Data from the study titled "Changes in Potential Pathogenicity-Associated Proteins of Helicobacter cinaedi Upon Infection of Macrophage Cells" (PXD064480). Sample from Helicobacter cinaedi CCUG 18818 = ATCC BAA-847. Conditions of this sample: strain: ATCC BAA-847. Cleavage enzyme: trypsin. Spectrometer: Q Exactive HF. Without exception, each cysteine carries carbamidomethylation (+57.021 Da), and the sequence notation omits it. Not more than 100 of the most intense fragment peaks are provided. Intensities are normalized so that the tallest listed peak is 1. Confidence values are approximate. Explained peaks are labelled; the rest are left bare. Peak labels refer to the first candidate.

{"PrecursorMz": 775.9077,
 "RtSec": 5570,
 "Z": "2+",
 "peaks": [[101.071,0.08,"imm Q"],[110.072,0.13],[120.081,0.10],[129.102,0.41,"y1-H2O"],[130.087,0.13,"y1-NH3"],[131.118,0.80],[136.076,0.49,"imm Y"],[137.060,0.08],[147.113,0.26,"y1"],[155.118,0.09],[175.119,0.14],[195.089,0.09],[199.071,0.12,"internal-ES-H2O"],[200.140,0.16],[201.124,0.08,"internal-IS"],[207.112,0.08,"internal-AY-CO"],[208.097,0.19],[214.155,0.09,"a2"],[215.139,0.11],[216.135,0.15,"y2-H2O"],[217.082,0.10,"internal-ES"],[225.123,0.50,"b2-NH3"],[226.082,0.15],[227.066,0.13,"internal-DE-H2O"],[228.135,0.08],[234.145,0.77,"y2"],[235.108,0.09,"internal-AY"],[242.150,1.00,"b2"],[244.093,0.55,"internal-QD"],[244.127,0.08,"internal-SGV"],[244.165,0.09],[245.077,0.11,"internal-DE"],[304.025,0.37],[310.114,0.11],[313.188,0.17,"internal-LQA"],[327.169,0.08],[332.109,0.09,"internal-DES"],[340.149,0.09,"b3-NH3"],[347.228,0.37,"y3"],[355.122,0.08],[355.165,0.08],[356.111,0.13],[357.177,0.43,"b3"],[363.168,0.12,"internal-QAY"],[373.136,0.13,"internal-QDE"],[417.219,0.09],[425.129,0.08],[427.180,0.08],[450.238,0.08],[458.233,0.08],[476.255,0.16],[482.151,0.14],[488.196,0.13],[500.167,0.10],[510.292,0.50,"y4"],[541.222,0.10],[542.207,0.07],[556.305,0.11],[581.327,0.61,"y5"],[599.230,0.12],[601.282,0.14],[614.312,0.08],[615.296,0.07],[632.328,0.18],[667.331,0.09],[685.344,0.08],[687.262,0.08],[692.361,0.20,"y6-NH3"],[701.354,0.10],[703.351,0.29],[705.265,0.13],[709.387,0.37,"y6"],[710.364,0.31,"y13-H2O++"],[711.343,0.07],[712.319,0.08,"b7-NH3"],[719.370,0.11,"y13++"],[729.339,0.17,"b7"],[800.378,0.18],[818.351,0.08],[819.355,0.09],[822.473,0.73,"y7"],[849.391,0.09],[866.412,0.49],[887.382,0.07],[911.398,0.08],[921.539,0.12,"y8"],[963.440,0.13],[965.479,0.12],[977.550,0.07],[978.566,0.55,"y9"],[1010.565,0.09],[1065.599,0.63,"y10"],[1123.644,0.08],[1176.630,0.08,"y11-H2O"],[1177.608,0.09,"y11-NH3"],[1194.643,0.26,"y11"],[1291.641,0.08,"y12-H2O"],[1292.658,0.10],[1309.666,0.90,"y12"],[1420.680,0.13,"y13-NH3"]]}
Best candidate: IQDESGVLQAYISK
Estimated confidence: 99%
Calculated mass: 1549.7988 Da
Mass error: +1.3 ppm
Explained intensity: 63%
From protein: Lysine--tRNA ligase (lysS, A0AAI8MIZ1)
Species: Helicobacter cinaedi